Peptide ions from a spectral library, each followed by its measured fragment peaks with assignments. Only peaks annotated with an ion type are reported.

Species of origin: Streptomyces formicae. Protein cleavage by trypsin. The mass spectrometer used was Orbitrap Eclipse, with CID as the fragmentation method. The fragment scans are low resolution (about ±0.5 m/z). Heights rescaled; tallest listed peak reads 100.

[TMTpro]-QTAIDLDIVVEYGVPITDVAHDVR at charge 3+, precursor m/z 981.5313
[
531.26, 11 b7++
561.80, 10 y10++
587.83, 27 b8++
588.38, 14 b3-NH3
605.44, 9 b3
637.43, 38 b9++
686.87, 22 b10++
696.39, 6 y6
718.50, 12 b4
833.32, 18 b12++ or b5
912.53, 7 y8
1061.66, 23 b7
1062.56, 14 b7 isotope
1122.59, 100 y10
1123.57, 73 y10 isotope
1174.68, 16 b8
1175.67, 9 b8 isotope
1221.66, 8 y11
1222.66, 7 y11 isotope
1273.77, 16 b9
1274.74, 15 b9 isotope
1278.68, 26 y12
1279.70, 22 y12 isotope
1335.70, 17 b22++
1372.82, 7 b10
1385.20, 6 b23++
1441.75, 10 y13
1442.73, 10 y13 isotope
1570.81, 6 y14
1820.94, 6 b14
]
Match probability: 0.99

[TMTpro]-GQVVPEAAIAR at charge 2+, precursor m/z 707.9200
[
362.30, 11 b1
490.29, 20 b2
501.34, 43 y5
589.41, 29 b3
688.47, 100 b4
699.32, 32 parent-H2O++
727.49, 51 y7
826.53, 26 y8
914.61, 34 b6
925.62, 17 y9
1053.55, 10 y10
1056.61, 19 b8
1240.81, 16 b10
]
Match probability: 0.99

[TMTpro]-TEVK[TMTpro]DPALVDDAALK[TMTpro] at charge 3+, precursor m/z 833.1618
[
451.31, 14 y1
564.43, 12 y2
591.38, 100 b5++
606.37, 18 a3
635.48, 10 y3
706.54, 15 y4
731.95, 24 b8++
781.48, 15 b9++
896.47, 16 b11++
931.97, 14 b12++
936.61, 14 y6
967.55, 23 b13++
1024.55, 16 b14++
1035.64, 11 y7
1316.80, 48 y10
1317.79, 19 y10 isotope
]
Match probability: 0.99